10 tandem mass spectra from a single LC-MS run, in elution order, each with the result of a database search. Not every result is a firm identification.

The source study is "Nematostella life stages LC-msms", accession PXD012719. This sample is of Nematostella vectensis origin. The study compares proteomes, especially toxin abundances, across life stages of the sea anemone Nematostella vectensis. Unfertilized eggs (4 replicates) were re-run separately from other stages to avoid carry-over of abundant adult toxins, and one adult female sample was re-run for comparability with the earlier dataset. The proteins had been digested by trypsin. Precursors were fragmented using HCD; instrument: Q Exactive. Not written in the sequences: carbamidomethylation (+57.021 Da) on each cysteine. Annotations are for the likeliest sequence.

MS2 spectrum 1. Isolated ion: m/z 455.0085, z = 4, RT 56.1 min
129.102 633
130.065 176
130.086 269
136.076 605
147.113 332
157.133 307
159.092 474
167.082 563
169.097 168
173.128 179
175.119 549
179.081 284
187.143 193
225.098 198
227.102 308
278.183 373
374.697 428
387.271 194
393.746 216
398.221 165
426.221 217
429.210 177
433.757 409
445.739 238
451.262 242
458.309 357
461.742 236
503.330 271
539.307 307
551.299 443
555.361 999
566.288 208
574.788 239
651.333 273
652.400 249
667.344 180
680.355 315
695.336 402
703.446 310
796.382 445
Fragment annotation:
m/z 175.119: y1
m/z 387.271: y3
m/z 458.309: y4
m/z 555.361: y5
m/z 278.183: y5^2
m/z 429.210: b4
m/z 461.742: b8^2
m/z 574.788: b10^2
m/z 169.097: b2-NH3
Sequence: KGQDLKDHPEIPALVR picked at isotope +1 (prob. 0.90)
Formula: C80H134N24O24; Protein match: C2 domain-containing protein (NEMVEDRAFT_v1g98802, A7RZG6); Protein's organism: Nematostella vectensis

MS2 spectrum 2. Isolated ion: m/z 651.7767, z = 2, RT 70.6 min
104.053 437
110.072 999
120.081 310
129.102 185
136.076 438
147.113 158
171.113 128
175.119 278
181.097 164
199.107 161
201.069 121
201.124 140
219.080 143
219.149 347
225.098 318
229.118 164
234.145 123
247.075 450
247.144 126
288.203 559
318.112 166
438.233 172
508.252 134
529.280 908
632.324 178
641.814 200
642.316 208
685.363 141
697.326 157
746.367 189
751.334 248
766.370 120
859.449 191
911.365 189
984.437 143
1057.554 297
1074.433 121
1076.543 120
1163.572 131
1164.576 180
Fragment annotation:
m/z 147.113: y1
m/z 234.145: y2
m/z 438.233: y4
m/z 766.370: y7
m/z 984.437: y9
m/z 247.075: b2
m/z 318.112: b3
m/z 129.102: y1-H2O
m/z 219.080: a2
m/z 104.053: imm M
m/z 120.081: imm F
Sequence: MDASMDNVGFSK picked at isotope +1 (prob. 0.99)
Formula: C53H84N14O20S2; Protein match: Uncharacterized protein (NEMVEDRAFT_v1g171362, A7SJR5); Protein's organism: Nematostella vectensis

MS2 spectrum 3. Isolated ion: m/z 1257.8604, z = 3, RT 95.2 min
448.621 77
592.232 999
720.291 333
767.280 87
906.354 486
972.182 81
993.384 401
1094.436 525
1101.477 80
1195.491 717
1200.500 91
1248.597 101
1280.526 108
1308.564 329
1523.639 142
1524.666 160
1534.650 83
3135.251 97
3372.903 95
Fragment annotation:
m/z 592.232: y4
m/z 720.291: y5
m/z 906.354: y7
m/z 993.384: y8
m/z 1094.436: y9
m/z 1195.491: y10
m/z 1308.564: y11
m/z 767.280: b8-NH3
Sequence: GADPVDDNQMHVYNAETDSWSQLTTSGEQPCCR picked at isotope +3 (prob. 0.60) / GADPVDDN(+0.98)QMHVYNAETDSWSQLTTSGEQPCCR picked at isotope +2 (prob. 0.20) / something else (prob. 0.20)
Deamidation and a 13C precursor both add about 1 Da.

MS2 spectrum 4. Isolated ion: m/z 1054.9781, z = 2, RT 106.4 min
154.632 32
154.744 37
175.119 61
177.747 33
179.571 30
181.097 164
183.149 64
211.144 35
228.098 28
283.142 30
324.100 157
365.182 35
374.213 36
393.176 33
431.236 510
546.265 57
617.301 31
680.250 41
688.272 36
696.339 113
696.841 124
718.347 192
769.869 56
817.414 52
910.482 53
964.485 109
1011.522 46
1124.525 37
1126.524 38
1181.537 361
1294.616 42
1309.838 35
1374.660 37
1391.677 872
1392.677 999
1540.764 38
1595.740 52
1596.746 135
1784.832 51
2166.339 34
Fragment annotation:
m/z 175.119: y1
m/z 374.213: y3
m/z 431.236: y4
m/z 546.265: y5
m/z 617.301: y6
m/z 718.347: y7
m/z 817.414: y8
m/z 964.485: y9
m/z 1124.525: y10
m/z 1181.537: y11
m/z 1294.616: y12
m/z 1391.677: y13
m/z 696.339: y13^2
m/z 769.869: y14^2
m/z 324.100: b2
m/z 1374.660: y13-NH3
m/z 183.149: PI-CO internal
m/z 211.144: PI internal
m/z 393.176: STGF internal
m/z 696.841: y13^2+i
m/z 1392.677: y13+i
Sequence: YCSTGFPIGCFVTADGQAR picked at isotope +2 (prob. 0.99)
Formula: C91H135N25O29S2; Protein match: Transmembrane 9 superfamily member (NEMVEDRAFT_v1g235286, A7SD51); Protein's organism: Nematostella vectensis

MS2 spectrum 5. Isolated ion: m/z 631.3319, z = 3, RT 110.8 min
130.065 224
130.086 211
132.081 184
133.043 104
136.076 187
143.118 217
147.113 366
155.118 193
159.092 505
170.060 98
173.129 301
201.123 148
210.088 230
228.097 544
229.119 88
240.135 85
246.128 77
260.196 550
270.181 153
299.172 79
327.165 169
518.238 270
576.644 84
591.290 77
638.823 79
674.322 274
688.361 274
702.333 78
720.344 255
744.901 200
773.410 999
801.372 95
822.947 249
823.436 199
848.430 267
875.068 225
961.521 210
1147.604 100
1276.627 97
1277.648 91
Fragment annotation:
m/z 147.113: y1
m/z 260.196: y2
m/z 591.290: y5
m/z 720.344: y6
m/z 848.430: y7
m/z 961.521: y8
m/z 1147.604: y9
m/z 1276.627: y10
m/z 638.823: y10^2
m/z 688.361: y11^2
m/z 744.901: y12^2
m/z 773.410: y13^2
m/z 822.947: y14^2
m/z 130.086: y1-NH3
m/z 702.333: y6-H2O
m/z 228.097: b3-H2O
m/z 327.165: b4-H2O
m/z 173.129: TV-CO internal
m/z 201.123: TV internal
m/z 229.119: VE internal
m/z 270.181: VGL internal
m/z 159.092: imm W
Sequence: GSTVGLVEWIKESEDLK picked at isotope +2 (prob. 0.99)
Formula: C84H136N20O29; Protein match: RNA helicase (NEMVEDRAFT_v1g95706, A7RWA7); Protein's organism: Nematostella vectensis

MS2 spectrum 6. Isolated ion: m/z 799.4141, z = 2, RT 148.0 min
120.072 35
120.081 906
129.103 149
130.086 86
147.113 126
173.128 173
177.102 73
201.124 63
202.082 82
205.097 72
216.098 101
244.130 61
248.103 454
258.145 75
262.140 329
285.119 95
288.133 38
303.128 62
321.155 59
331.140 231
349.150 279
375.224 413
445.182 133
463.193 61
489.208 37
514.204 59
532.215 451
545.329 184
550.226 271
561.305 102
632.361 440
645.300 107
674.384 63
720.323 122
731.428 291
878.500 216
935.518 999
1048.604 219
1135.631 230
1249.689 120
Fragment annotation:
m/z 147.113: y1
m/z 262.140: y2
m/z 375.224: y3
m/z 545.329: y5
m/z 632.361: y6
m/z 731.428: y7
m/z 878.500: y8
m/z 935.518: y9
m/z 1048.604: y10
m/z 1135.631: y11
m/z 1249.689: y12
m/z 248.103: b2
m/z 349.150: b3
m/z 463.193: b4
m/z 550.226: b5
m/z 129.103: y1-H2O
m/z 130.086: y1-NH3
m/z 244.130: y2-H2O
m/z 331.140: b3-H2O
m/z 445.182: b4-H2O
m/z 532.215: b5-H2O
m/z 645.300: b6-H2O
m/z 321.155: a3
m/z 173.128: SL-CO internal
m/z 177.102: GF-CO internal
m/z 201.124: SL internal
m/z 202.082: NS internal
m/z 205.097: GF internal
m/z 216.098: TN internal
m/z 258.145: SLG internal
m/z 285.119: TNS-H2O internal
m/z 303.128: TNS internal
m/z 120.081: imm F
Sequence: (+43.01)-GFTNSLGFVSGIIDK (prob. 0.90)
Formula: C72H112N18O23; Protein match: Uncharacterized protein (NEMVEDRAFT_v1g247512, A7SUN8); Protein's organism: Nematostella vectensis

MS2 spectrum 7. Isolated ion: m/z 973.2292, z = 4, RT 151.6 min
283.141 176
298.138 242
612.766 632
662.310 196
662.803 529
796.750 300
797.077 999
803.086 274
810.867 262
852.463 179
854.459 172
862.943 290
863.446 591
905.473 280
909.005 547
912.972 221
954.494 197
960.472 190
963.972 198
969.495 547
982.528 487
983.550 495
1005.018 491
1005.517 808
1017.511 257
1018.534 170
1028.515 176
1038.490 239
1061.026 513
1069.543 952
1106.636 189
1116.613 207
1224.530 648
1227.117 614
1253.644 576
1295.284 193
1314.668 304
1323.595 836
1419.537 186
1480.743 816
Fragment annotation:
m/z 1017.511: y9
m/z 1253.644: y11
m/z 862.943: y16^2
m/z 969.495: y18^2
m/z 1005.018: y19^2
m/z 1069.543: y20^2
m/z 1227.117: y23^2
m/z 1224.530: b11
m/z 612.766: b11^2
m/z 1323.595: b12
m/z 662.310: b12^2
m/z 1061.026: y20-NH3^2
m/z 810.867: b15-H2O^2
m/z 863.446: y16^2+i
m/z 1005.517: y19^2+i
Sequence: DLGNMIHEQGEVIDSIEANVETAAVHVETANVQLDK picked at isotope +1 (prob. 0.90)
Formula: C164H266N46O61S; Protein match: t-SNARE coiled-coil homology domain-containing protein (NEMVEDRAFT_v1g94583, A7RV68); Protein's organism: Nematostella vectensis

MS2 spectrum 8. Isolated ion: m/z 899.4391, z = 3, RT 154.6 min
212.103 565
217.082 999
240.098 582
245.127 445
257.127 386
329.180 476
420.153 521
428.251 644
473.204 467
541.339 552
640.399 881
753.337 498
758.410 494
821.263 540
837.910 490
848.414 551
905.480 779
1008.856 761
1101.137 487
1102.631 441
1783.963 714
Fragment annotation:
m/z 848.414: y7
m/z 329.180: b4
m/z 428.251: b5
m/z 541.339: b6
m/z 640.399: b7
m/z 217.082: y2-H2O
m/z 473.204: y4-H2O
m/z 212.103: b3-H2O
m/z 245.127: PF internal
Sequence: GTAVVLVCPM(+15.99)DGMEAIANPFIQQES picked at isotope +3 (prob. 0.30) / GTAVVLVCPMDGM(+15.99)EAIANPFIQQES picked at isotope +3 (prob. 0.25) / something else (prob. 0.45)
Localization is not certain.

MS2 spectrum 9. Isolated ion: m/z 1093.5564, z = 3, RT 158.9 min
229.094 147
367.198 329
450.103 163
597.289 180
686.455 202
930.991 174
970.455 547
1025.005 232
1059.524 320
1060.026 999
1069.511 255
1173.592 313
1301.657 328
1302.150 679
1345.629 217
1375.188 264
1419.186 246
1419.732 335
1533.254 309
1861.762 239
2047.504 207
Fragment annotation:
m/z 367.198: y3
m/z 597.289: y5
m/z 970.455: y9
m/z 1069.511: y10
m/z 1345.629: y12
m/z 1059.524: y19^2
m/z 1301.657: y23^2
m/z 1375.188: y24^2
m/z 1060.026: y19^2+i
m/z 1302.150: y23^2+i
Sequence: LVNNSFEELIAFQNALKEFVSTANTEYGK picked at isotope +2 (prob. 0.80) / something else (prob. 0.20)

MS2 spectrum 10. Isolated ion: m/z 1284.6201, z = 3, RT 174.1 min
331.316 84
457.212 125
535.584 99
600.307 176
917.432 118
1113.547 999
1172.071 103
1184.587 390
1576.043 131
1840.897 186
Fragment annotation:
m/z 600.307: y5
m/z 917.432: y8
m/z 1113.547: y10
m/z 1184.587: y11
m/z 1840.897: y17
m/z 457.212: PVME internal
Sequence: FQECNEELQTWFTAIIPVMESLAPVSTEPDNVR picked at isotope +1 (prob. 0.55) / something else (prob. 0.45)